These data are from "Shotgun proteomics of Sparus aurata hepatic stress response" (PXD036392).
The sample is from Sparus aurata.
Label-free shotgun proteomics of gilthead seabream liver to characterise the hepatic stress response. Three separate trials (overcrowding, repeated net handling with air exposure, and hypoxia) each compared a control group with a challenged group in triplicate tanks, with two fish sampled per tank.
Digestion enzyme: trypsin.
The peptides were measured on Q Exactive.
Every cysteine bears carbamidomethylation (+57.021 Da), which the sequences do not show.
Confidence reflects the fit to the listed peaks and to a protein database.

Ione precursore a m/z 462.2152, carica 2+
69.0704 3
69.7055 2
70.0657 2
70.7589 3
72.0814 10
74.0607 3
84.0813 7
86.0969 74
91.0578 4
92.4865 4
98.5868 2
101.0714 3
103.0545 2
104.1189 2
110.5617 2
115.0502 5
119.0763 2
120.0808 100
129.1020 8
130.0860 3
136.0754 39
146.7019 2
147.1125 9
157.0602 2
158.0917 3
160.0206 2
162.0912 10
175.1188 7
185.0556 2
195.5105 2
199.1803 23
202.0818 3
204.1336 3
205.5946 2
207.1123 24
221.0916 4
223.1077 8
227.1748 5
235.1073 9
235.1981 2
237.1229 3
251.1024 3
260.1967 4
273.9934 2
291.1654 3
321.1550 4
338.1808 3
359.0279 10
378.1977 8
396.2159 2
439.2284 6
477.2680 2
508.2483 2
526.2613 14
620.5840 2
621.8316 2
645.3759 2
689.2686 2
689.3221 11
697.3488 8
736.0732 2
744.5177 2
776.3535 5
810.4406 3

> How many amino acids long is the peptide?
Peptide length = 7 residues.

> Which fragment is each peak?
175.1188 -> y1 +R, 338.1808 -> y2 +Y, 439.2284 -> y3 +T, 526.2613 -> y4 +S, 689.3221 -> y5 +Y, 776.3535 -> y6 +S, 235.1073 -> b2 +FS, 158.0917 -> y1-17, 321.1550 -> y2-17, 508.2483 -> y4-18, 207.1123 -> a2, 223.1077 -> int(SY-28), 251.1024 -> int(SY), 74.0607 -> Imm-T, 120.0808 -> Imm-F, 136.0754 -> Imm-Y

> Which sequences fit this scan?
FSYSTYR (99%)
Likely interfering peptide: ILGYVSSGK/2 at m/z 462.26, with 147.1125 -> y1, 204.1336 -> y2, 227.1748 -> b2, 291.1654 -> y3, 378.1977 -> y4, 477.2680 -> y5, 697.3488 -> y7